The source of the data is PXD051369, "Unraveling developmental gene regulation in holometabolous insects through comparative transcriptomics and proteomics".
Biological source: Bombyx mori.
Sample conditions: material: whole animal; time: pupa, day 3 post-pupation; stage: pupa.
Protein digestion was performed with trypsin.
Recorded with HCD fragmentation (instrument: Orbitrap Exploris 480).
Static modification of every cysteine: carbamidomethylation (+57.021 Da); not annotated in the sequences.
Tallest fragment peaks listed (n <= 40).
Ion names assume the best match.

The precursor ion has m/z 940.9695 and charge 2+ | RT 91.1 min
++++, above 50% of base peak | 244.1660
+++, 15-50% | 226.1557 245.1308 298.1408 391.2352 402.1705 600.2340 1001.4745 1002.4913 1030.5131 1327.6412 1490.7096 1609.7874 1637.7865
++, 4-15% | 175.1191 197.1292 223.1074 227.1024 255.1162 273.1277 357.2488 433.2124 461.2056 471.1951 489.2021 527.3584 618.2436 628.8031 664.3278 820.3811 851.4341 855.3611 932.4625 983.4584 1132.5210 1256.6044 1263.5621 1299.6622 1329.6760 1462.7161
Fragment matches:
mz,ion
244.1660,y2 +PK
391.2352,y3 +F
851.4341,y7
820.3811,b6
1030.5131,b8 +PI
1256.6044,b10 +PE
628.8031,b10 2+
1327.6412,b11 +A
664.3278,b11 2+
1490.7096,b12 +Y
1637.7865,b13 +F
226.1557,y2-H2O
1329.6760,y11-NH3
1462.7161,a12
1609.7874,a13
932.4625,p-NH3 2+
227.1024,int EP
245.1308,int FP
298.1408,int PEA
461.2056,int PEAY
Candidates: {"FSNWREPIPEAYFPK": "fairly high, 90%"}
Modifications: none
Formula: C91H125N21O23
Theoretical neutral mass: 1879.9257 Da
Precursor mass error: -0.7 ppm
Matched intensity: 64%
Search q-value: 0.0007